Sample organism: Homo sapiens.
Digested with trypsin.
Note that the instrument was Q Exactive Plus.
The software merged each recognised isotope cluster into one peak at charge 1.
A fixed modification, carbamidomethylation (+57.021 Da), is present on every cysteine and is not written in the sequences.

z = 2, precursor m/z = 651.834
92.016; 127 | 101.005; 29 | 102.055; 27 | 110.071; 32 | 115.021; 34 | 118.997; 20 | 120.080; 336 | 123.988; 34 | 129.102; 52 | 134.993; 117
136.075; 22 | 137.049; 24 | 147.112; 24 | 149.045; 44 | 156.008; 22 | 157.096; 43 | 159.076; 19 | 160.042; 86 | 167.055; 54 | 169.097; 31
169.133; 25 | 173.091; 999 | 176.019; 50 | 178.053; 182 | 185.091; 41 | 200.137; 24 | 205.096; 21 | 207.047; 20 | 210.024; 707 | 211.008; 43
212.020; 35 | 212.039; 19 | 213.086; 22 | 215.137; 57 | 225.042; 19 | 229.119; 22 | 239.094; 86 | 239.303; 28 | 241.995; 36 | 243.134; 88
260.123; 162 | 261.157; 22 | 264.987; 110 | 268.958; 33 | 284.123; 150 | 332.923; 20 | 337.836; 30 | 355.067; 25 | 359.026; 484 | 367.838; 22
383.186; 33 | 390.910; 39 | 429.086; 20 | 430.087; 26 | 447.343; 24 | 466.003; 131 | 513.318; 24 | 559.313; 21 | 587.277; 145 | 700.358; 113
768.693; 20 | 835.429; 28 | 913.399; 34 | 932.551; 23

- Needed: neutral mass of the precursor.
  Mass (neutral) 1301.653 Da, computed as (m/z − 1.00728) × 2.

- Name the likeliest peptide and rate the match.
  DPAVGFLETISPG
Estimated probability: 0.99

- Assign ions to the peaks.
  102.06: imm E
120.08: imm F
173.09: y2
185.09: a2
213.09: b2
260.12: y3
284.12: b3
383.19: b4
587.28: b6
700.36: b7

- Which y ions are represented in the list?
  y2 and y3.